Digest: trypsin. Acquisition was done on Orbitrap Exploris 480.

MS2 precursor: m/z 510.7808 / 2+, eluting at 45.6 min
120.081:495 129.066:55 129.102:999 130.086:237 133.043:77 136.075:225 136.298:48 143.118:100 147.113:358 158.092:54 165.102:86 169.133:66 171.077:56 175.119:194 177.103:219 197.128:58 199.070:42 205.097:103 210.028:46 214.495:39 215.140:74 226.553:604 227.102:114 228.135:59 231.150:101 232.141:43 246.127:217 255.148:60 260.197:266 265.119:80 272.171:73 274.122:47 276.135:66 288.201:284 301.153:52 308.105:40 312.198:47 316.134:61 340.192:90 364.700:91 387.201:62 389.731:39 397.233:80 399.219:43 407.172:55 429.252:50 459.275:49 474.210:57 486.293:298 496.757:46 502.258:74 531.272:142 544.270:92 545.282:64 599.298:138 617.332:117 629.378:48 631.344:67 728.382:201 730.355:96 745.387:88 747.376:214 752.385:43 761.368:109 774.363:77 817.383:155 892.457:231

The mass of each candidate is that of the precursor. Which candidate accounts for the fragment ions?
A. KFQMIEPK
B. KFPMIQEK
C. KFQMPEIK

Candidate C, KFQMPEIK.

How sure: firm, 99%
Fragment annotation: imm F = 120.081 | y1-H2O = 129.102 | y1-NH3 = 130.086 | y1 = 147.113 | y2 = 260.197 | b3-NH3 = 387.201 | int. FQM = 407.172 | y4 = 486.293 | y5 = 617.332 | y6 = 745.387 | b6 = 761.368 | y7 = 892.457